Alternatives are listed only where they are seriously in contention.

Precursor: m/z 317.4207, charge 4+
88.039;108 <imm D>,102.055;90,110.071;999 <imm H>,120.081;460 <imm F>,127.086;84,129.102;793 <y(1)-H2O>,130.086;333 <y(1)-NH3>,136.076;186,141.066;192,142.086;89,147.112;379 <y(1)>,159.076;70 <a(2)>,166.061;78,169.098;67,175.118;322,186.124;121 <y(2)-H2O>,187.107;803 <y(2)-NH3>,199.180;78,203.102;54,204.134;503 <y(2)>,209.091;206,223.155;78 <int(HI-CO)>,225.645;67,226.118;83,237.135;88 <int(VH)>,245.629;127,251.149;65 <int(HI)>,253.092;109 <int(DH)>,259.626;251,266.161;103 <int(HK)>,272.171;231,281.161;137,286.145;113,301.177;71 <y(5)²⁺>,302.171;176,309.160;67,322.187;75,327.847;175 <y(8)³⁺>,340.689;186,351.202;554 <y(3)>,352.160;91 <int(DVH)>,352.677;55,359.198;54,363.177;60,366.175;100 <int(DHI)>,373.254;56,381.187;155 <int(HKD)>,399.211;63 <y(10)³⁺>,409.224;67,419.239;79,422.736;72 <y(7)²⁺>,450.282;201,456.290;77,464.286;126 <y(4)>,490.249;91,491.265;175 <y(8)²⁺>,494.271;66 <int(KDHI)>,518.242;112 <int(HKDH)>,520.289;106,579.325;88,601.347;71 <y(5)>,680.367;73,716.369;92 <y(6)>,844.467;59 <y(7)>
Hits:
* ADVHKDHIFGK (very strong, 99%)

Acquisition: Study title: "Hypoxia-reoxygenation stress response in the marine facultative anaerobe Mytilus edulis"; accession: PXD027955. Sample organism: Mytilus edulis. Conditions of this sample: material: digestive gland mitochondria; extract: phosphoprotein enrichment; treatment: hypoxia-reoxygenation (10 min anoxia, 15 min reoxygenation). The protease here was trypsin. The mass spectrometer was Q Exactive.